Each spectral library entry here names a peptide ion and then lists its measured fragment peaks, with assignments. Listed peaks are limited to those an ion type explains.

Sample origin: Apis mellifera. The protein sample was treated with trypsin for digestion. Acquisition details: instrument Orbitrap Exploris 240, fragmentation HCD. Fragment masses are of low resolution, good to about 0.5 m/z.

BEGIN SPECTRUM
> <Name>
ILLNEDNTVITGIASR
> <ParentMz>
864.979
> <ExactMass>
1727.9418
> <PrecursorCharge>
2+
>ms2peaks
157.1|8 (y1-H2O)
175.2|33 (y1)
199.2|86 (a2)
227.2|100 (b2)
262.2|14 (y2)
315.2|8 (y3-H2O)
322.2|9 (b3-H2O)
333.2|33 (y3)
340.2|23 (b3)
428.3|8 (y4-H2O)
437.3|11 (b4-NH3)
446.2|9 (y4)
454.4|11 (b4)
503.3|35 (y5)
504.3|11 (y5 isotope)
604.4|49 (y6)
638.3|9 (y12++)
717.5|69 (y7)
718.3|12 (y7 isotope)
816.6|46 (y8)
817.6|14 (y8 isotope)
917.6|11 (y9)
1031.6|31 (y10)
1032.7|9 (y10 isotope)
1146.7|35 (y11)
1147.8|17 (y11 isotope)
1275.8|24 (y12)
1276.7|11 (y12 isotope)
1389.8|41 (y13)
1390.8|13 (y13 isotope)
1502.9|27 (y14)
END SPECTRUM
Match confidence: 0.99

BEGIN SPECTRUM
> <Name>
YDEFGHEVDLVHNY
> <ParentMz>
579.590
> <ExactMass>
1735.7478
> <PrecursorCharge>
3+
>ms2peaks
136.2|100 (imm(Y))
182.2|3 (y1)
251.2|14 (a2)
279.2|17 (b2)
296.3|5 (y2)
408.2|2 (b3)
433.3|16 (y3)
434.2|4 (y3 isotope)
532.3|2 (y4)
859.5|2 (y7)
END SPECTRUM
Match confidence: 0.99

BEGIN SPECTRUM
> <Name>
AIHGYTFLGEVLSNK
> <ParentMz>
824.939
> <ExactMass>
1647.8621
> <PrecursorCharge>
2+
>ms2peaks
129.2|45 (y1-H2O)
136.2|39 (imm(Y))
147.2|48 (y1)
157.2|37 (a2)
167.1|20 (b2-H2O)
185.2|61 (b2)
243.2|24 (y2-H2O)
261.2|69 (y2)
294.3|16 (a3)
304.2|86 (b3-H2O)
322.3|100 (b3)
331.2|55 (y3-NH3)
348.2|62 (y3)
379.3|59 (b4)
380.2|14 (b4 isotope)
444.3|21 (y4-NH3)
461.3|49 (y4)
514.3|18 (a5)
542.3|14 (b5)
560.4|24 (y5)
746.4|32 (y7)
790.5|24 (b7)
791.4|14 (b7 isotope)
859.5|14 (y8)
960.5|17 (b9)
1089.7|37 (b10)
1107.7|20 (y10)
END SPECTRUM
Match confidence: 0.99

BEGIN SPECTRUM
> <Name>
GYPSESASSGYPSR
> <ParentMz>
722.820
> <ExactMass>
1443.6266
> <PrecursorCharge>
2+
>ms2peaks
136.1|82 (imm(Y))
157.2|45 (y1-H2O)
175.2|22 (y1)
193.2|80 (a2)
221.2|15 (b2)
244.2|16 (y2-H2O)
262.2|13 (y2)
290.2|10 (a3)
318.3|7 (b3)
342.2|30 (y3-NH3)
359.3|58 (y3)
360.3|7 (y3 isotope)
504.4|12 (y4-H2O)
522.3|15 (y4)
579.4|30 (y5)
580.4|8 (y5 isotope)
612.9|14 (y12++)
666.4|39 (y6)
667.4|16 (y6 isotope)
753.4|91 (y7)
754.5|22 (y7 isotope)
824.5|57 (y8)
825.4|23 (y8 isotope)
911.5|100 (y9)
912.5|43 (y9 isotope)
1022.6|10 (y10-H2O)
1040.5|62 (y10)
1041.6|21 (y10 isotope)
1127.6|95 (y11)
1128.6|56 (y11 isotope)
1224.8|38 (y12)
1225.7|23 (y12 isotope)
END SPECTRUM
Match confidence: 0.99

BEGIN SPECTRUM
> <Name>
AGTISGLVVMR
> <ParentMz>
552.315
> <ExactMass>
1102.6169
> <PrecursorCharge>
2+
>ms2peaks
104.2|17 (imm(M))
129.2|10 (b2)
157.2|12 (y1-H2O)
175.2|36 (y1)
212.2|17 (b3-H2O)
230.2|12 (b3)
288.3|100 (y2-H2O)
306.3|6 (y2)
315.3|5 (a4)
325.2|5 (b4-H2O)
387.2|6 (y3-H2O)
405.2|8 (y3)
504.4|12 (y4)
657.5|5 (y6-NH3)
674.4|74 (y6)
675.4|28 (y6 isotope)
761.5|66 (y7)
762.5|21 (y7 isotope)
874.6|45 (y8)
875.6|19 (y8 isotope)
END SPECTRUM
Match confidence: 0.99

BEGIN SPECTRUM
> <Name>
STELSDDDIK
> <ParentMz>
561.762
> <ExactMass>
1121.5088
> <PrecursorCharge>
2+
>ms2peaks
129.2|37 (y1-H2O)
147.2|58 (y1)
161.2|67 (a2)
171.1|100 (b2-H2O)
189.2|44 (b2)
242.2|10 (y2-H2O)
243.2|19 (y2-NH3)
260.3|75 (y2)
300.1|68 (b3-H2O)
318.1|34 (b3)
375.3|20 (y3)
413.2|8 (b4-H2O)
431.2|10 (b4)
473.3|5 (y4-NH3)
490.3|31 (y4)
491.2|9 (y4 isotope)
518.4|14 (b5 or y9++)
605.3|18 (y5)
606.3|6 (y5 isotope)
674.3|7 (y6-H2O)
692.4|74 (y6)
693.4|26 (y6 isotope)
805.4|61 (y7)
806.4|22 (y7 isotope)
916.5|13 (y8-H2O)
917.6|5 (y8-H2O isotope)
934.5|33 (y8)
935.5|13 (y8 isotope)
END SPECTRUM
Match confidence: 0.99